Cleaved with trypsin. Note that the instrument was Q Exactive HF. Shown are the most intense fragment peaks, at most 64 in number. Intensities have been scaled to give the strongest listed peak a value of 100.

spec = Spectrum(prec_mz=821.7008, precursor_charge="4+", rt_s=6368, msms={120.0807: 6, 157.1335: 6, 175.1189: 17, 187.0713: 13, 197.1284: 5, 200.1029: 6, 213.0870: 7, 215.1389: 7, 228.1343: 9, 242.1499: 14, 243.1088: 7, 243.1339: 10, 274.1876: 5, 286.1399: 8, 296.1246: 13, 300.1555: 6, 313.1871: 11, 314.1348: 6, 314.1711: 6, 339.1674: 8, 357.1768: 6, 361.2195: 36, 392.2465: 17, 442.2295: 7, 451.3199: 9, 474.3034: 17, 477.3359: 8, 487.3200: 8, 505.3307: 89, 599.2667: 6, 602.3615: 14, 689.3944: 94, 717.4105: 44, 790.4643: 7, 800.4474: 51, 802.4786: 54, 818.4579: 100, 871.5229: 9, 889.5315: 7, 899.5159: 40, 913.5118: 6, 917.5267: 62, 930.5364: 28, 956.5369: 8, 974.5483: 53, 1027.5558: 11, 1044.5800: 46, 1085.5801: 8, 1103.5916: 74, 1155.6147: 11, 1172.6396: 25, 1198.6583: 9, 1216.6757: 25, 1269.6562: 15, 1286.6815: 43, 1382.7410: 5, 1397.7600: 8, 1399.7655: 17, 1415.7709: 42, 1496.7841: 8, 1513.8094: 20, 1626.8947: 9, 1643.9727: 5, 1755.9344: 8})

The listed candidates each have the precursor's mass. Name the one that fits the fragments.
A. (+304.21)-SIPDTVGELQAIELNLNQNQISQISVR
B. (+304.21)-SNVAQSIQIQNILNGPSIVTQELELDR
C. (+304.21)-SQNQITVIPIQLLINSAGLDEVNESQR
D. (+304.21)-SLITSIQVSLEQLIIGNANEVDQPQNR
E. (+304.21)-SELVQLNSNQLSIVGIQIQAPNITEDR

A: (+304.21)-SIPDTVGELQAIELNLNQNQISQISVR. Matches (b and y ions) = 25 for A, 3 for B, 3 for C, 3 for D and 4 for E.

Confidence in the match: 99%
Interpreted peaks: 175.1189 (y1) | 274.1876 (y2) | 361.2195 (y3) | 474.3034 (y4) | 602.3615 (y5) | 689.3944 (y6) | 802.4786 (y7) | 930.5364 (y8) | 1044.5800 (y9) | 1172.6396 (y10) | 1286.6815 (y11) | 1399.7655 (y12) | 1513.8094 (y13) | 1626.8947 (y14) | 1755.9344 (y15) | 1155.6147 (y20++) | 392.2465 (b1) | 505.3307 (b2) | 717.4105 (b4) | 818.4579 (b5) | 917.5267 (b6) | 974.5483 (b7) | 1103.5916 (b8) | 1216.6757 (b9) | 1415.7709 (b11) | 913.5118 (y8-NH3) | 1027.5558 (y9-NH3) | 1269.6562 (y11-NH3) | 1382.7410 (y12-NH3) | 1496.7841 (y13-NH3) | 487.3200 (b2-H2O) | 800.4474 (b5-H2O) | 899.5159 (b6-H2O) | 956.5369 (b7-H2O) | 1085.5801 (b8-H2O) | 1198.6583 (b9-H2O) | 1397.7600 (b11-H2O) | 477.3359 (a2) | 790.4643 (a5) | 889.5315 (a6) | 187.0713 (int GE) | 200.1029 (int QA) | 213.0870 (int PD) | 215.1389 (int EL-CO) | 228.1343 (int LN) | 242.1499 (int LQ) | 243.1088 (int NQ) | 243.1339 (int EL) | 286.1399 (int VGE) | 296.1246 (int PDT-H2O) | 300.1555 (int GEL) | 313.1871 (int LQA) | 314.1348 (int PDT) | 314.1711 (int AIE) | 339.1674 (int ELN-H2O) | 357.1768 (int ELN) | 442.2295 (int ELQA) | 599.2667 (int PDTVGE)